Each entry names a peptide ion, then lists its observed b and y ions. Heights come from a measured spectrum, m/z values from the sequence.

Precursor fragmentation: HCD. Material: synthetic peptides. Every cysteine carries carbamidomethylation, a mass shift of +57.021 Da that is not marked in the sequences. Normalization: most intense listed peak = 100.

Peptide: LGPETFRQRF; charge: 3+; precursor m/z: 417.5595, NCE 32
	[166.086,4] "y_1"
	[171.113,5] "b_2"
	[322.187,1] "y_2"
	[427.735,14] "y_6++"
	[450.246,3] "y_3"
	[492.257,23] "y_7++"
	[540.783,40] "y_8++"
	[569.294,100] "y_9++"

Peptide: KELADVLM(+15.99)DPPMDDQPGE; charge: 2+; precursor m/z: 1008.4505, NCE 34
	[148.060,3] "y_1"
	[205.082,15] "y_2"
	[258.145,4] "b_2"
	[302.135,100] "y_3"
	[371.229,6] "b_3"
	[430.193,1] "y_4"
	[442.266,5] "b_4"
	[557.293,8] "b_5"
	[564.784,1] "b_10++"
	[656.361,11] "b_6"
	[769.445,10] "b_7"
	[888.340,2] "y_8"
	[916.481,5] "b_8"
	[985.393,15] "y_9"
	[1031.508,20] "b_9"
	[1128.561,2] "b_10"
	[1356.654,1] "b_12"

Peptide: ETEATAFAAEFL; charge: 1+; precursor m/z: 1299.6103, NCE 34
	[132.102,11] "y_1"
	[231.098,96] "b_2"
	[279.170,43] "y_2"
	[360.140,57] "b_3"
	[431.177,83] "b_4"
	[532.225,49] "b_5"
	[603.262,100] "b_6"
	[750.330,30] "b_7"
	[821.368,32] "b_8"
	[892.405,17] "b_9"
	[1021.447,4] "b_10"

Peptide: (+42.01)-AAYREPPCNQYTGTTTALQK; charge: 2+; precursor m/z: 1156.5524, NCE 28
	[147.113,19] "y_1"
	[275.171,48] "y_2"
	[388.255,38] "y_3"
	[459.293,29] "y_4"
	[504.257,30] "b_4"
	[560.340,25] "y_5"
	[633.299,100] "b_5"
	[661.388,19] "y_6"
	[696.804,9] "b_11++"
	[730.352,15] "b_6"
	[747.328,16] "b_12++"
	[819.457,27] "y_8"
	[826.362,12] "b_14++"
	[840.406,19] "y_15++"
	[920.505,18] "y_9"
	[987.435,12] "b_8"
	[1064.510,8] "y_18++"
	[1083.568,13] "y_10"
	[1100.029,16] "y_19++"
	[1101.478,13] "b_9"
	[1229.537,21] "b_10"
	[1392.600,31] "b_11"
	[1493.648,19] "b_12"
	[1651.717,14] "b_14"
	[1679.806,11] "y_15"

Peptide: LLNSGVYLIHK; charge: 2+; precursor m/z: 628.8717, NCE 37
	[147.113,18] "y_1"
	[227.175,45] "b_2"
	[284.172,100] "y_2"
	[341.218,8] "b_3"
	[397.256,33] "y_3"
	[510.340,19] "y_4"
	[584.340,2] "b_6"
	[673.403,33] "y_5"
	[747.404,5] "b_7"
	[772.472,6] "y_6"
	[829.493,20] "y_7"
	[916.525,19] "y_8"
	[1030.568,28] "y_9"
	[1143.652,5] "y_10"

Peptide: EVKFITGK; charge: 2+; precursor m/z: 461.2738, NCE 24
	[147.113,22] "y_1"
	[204.134,43] "y_2"
	[229.118,18] "b_2"
	[305.182,57] "y_3"
	[347.218,59] "y_6++"
	[357.213,3] "b_3"
	[396.753,69] "y_7++"
	[418.266,49] "y_4"
	[504.282,7] "b_4"
	[565.334,100] "y_5"
	[617.366,7] "b_5"
	[693.429,97] "y_6"
	[718.413,3] "b_6"
	[775.435,12] "b_7"
	[792.498,2] "y_7"

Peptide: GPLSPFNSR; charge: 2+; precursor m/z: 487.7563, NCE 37
	[155.081,78] "b_2"
	[175.119,11] "y_1"
	[262.151,5] "y_2"
	[268.166,9] "b_3"
	[310.661,8] "y_5++"
	[355.198,6] "b_4"
	[376.194,7] "y_3"
	[523.262,11] "y_4"
	[620.315,100] "y_5"
	[707.347,69] "y_6"
	[820.431,30] "y_7"

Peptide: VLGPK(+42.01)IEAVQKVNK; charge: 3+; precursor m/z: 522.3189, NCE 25
	[213.160,10] "b_2"
	[261.156,1] "y_2"
	[270.181,2] "b_3"
	[393.745,1] "y_7++"
	[599.861,1] "y_10++"
	[616.378,1] "y_5"
	[648.388,10] "y_11++"
	[676.898,100] "y_12++"
	[733.440,11] "y_13++"
	[786.483,1] "y_7"
	[915.526,3] "y_8"
	[1028.610,2] "y_9"

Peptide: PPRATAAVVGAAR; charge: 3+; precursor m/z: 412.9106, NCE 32
	[175.119,19] "y_1"
	[237.145,3] "y_5++"
	[246.156,3] "y_2"
	[262.153,3] "b_5++"
	[297.672,6] "b_6++"
	[317.193,7] "y_3"
	[333.190,16] "b_7++"
	[351.214,1] "b_3"
	[374.215,100] "y_4"
	[382.724,2] "b_8++"
	[473.283,71] "y_5"
	[523.299,4] "b_5"
	[570.336,30] "y_12++"
	[572.352,12] "y_6"
	[594.336,17] "b_6"
	[643.389,4] "y_7"
	[665.373,70] "b_7"
	[764.441,26] "b_8"
	[886.510,2] "y_10"

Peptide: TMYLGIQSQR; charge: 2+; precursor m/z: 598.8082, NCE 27
	[175.119,3] "y_1"
	[233.095,46] "b_2"
	[303.178,2] "y_2"
	[390.210,11] "y_3"
	[396.159,43] "b_3"
	[401.233,3] "y_7++"
	[482.764,17] "y_8++"
	[509.243,5] "b_4"
	[518.268,24] "y_4"
	[566.264,3] "b_5"
	[631.352,12] "y_5"
	[679.348,2] "b_6"
	[688.374,100] "y_6"
	[801.458,45] "y_7"
	[964.521,57] "y_8"

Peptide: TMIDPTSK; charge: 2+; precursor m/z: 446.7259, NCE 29
	[147.113,2] "y_1"
	[233.095,33] "b_2"
	[234.145,10] "y_2"
	[335.193,5] "y_3"
	[346.180,1] "b_3"
	[396.202,3] "y_7++"
	[432.245,100] "y_4"
	[461.206,1] "b_4"
	[547.272,28] "y_5"
	[660.356,90] "y_6"
	[791.397,12] "y_7"

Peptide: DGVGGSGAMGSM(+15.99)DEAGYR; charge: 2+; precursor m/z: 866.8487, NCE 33
	[173.056,7] "b_2"
	[175.119,16] "y_1"
	[272.124,14] "b_3"
	[329.146,5] "b_4"
	[338.182,6] "y_2"
	[386.167,5] "b_5"
	[395.204,22] "y_3"
	[466.241,27] "y_4"
	[473.199,5] "b_6"
	[530.221,4] "b_7"
	[566.724,10] "y_10++"
	[595.283,30] "y_5"
	[601.258,11] "b_8"
	[602.242,3] "y_11++"
	[630.753,2] "y_12++"
	[674.269,1] "y_13++"
	[710.310,19] "y_6"
	[731.290,4] "y_15++"
	[732.298,3] "b_9"
	[857.346,13] "y_7"
	[944.378,21] "y_8"
	[1001.399,100] "y_9"
	[1132.440,56] "y_10"
	[1203.477,16] "y_11"
	[1260.498,33] "y_12"
	[1347.530,11] "y_13"
	[1404.552,8] "y_14"
	[1461.573,16] "y_15"

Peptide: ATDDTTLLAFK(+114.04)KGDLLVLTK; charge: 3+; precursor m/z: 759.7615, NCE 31
	[147.113,15] "y_1"
	[173.092,42] "b_2"
	[248.160,45] "y_2"
	[288.119,5] "b_3"
	[361.245,31] "y_3"
	[403.146,11] "b_4"
	[460.313,15] "y_4"
	[504.194,10] "b_5"
	[573.397,7] "y_5"
	[614.885,10] "y_10++"
	[686.481,8] "y_6"
	[688.419,36] "y_11++"
	[723.938,59] "y_12++"
	[780.480,75] "y_13++"
	[837.022,48] "y_14++"
	[858.529,37] "y_8"
	[887.545,57] "y_15++"
	[938.069,48] "y_16++"
	[986.624,34] "y_9"
	[995.583,47] "y_17++"
	[1053.096,100] "y_18++"
	[1103.620,15] "y_19++"
	[1228.762,15] "y_10"
	[1375.831,17] "y_11"
	[1446.868,13] "y_12"